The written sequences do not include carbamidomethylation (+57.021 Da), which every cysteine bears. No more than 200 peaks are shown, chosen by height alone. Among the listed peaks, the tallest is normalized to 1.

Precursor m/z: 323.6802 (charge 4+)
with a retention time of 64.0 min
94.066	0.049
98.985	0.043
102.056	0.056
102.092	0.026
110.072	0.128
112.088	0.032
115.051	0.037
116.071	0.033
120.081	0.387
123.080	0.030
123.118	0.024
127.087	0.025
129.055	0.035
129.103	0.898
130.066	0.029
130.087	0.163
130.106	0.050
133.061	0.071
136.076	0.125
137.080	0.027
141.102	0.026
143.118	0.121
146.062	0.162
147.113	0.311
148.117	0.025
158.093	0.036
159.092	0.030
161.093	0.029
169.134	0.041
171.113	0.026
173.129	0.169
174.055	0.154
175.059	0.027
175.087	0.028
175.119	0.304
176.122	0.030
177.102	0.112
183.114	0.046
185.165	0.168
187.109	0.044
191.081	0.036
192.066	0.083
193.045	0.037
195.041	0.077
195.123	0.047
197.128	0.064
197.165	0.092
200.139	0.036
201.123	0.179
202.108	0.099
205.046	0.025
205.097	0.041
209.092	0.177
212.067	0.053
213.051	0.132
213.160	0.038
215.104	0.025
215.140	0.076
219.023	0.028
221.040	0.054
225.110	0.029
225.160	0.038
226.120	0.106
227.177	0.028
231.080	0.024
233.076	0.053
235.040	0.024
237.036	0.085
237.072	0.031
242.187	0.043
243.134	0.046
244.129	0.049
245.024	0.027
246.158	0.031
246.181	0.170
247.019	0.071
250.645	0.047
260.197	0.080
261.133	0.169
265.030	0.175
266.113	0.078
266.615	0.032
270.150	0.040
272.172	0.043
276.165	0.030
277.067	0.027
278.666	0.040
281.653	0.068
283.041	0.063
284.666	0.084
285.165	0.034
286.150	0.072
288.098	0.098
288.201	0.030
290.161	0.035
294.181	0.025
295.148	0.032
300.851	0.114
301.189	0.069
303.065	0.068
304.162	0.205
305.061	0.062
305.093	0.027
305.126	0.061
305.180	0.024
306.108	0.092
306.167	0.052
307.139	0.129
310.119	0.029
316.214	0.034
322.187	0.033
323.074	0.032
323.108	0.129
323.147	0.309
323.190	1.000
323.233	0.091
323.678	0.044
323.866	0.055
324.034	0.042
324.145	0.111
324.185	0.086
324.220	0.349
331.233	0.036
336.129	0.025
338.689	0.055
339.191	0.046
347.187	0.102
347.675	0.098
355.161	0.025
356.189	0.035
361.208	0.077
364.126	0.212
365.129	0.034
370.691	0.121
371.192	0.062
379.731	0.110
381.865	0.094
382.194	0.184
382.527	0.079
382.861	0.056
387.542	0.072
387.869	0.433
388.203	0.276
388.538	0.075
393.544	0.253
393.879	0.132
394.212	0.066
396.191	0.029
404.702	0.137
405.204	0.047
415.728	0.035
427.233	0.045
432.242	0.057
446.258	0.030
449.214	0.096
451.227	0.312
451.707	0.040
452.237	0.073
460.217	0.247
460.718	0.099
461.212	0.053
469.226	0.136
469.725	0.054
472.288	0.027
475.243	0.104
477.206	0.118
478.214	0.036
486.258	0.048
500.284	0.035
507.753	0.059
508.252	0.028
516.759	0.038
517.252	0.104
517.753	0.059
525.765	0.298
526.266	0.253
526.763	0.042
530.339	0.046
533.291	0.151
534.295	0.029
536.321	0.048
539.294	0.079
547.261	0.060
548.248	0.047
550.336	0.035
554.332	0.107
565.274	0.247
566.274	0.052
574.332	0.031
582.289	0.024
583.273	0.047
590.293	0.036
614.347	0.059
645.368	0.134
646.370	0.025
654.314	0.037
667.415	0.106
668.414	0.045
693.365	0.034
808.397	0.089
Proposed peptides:
1. IKLEDKNFER (99%)
Modified residues: none
Formula: C57H94N16O18
Monoisotopic mass: 1290.6932 Da
Organism: Saccharomyces cerevisiae
Observed mass: 1290.692 Da
Residues whose order the peaks leave open: none
Annotation: 120.081: immonium F, 451.227: y3, 175.119: y1, 525.765: y8++, 526.266: y8++ 13C, 393.544: y9+++, 565.274: y4, 460.217: y7-H2O++, 304.162: y2, 404.702: y6++, 469.226: y7++, 393.879: y9+++ 13C, 226.120: y3++, 517.252: y8-NH3++, 347.187: y5++, 460.718: y7-H2O++ 13C, 808.397: y6, 286.150: y2-H2O, 394.212: y9+++ 13C2, 547.261: y4-H2O, 517.753: y8-NH3++ 13C, 102.056: immonium E, 469.725: y7++ 13C, 566.274: y4 13C, 486.258: internal KLED, 548.248: y4-NH3, 405.204: y6++ 13C, 242.187: b2, 526.763: y8++ 13C2, 169.134: b3-H2O++, 225.160: b2-NH3, 516.759: y8-H2O++, 158.093: y1-NH3, 693.365: y5, 112.088: immonium R-NH3, 176.122: y1 13C, 396.191: y6-NH3++

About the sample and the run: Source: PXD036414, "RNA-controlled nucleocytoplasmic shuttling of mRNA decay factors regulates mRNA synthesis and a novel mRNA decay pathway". Sample origin: Saccharomyces cerevisiae. Conditions of this sample: treatment: anti-FLAG pull-down (bait Xrn1-FLAG); extract: SDS-PAGE in-gel tryptic digest. The protease here was trypsin. Precursors were fragmented using HCD; instrument: Q Exactive.